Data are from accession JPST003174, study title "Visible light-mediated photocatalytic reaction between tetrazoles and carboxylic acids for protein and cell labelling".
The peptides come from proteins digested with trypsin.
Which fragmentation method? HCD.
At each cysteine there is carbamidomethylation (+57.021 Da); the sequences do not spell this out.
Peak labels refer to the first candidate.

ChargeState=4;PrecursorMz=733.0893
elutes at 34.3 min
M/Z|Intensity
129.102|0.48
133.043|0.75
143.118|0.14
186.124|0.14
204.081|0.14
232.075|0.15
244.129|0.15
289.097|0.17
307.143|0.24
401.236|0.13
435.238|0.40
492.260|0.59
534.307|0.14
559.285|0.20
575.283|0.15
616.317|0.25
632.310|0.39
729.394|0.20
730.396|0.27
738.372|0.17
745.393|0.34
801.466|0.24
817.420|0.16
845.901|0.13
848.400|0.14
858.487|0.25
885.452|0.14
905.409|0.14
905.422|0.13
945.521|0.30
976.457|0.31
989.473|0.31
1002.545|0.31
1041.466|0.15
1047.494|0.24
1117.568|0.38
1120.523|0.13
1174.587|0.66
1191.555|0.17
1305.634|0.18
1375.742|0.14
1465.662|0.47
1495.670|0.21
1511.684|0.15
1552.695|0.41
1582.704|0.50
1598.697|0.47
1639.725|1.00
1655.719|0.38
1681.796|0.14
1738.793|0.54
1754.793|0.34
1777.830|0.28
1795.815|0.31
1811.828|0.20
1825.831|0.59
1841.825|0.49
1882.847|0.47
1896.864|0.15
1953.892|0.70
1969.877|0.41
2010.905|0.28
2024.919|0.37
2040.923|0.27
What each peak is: no ion series assigned
ID: unidentified
Observed mass: 2928.328 Da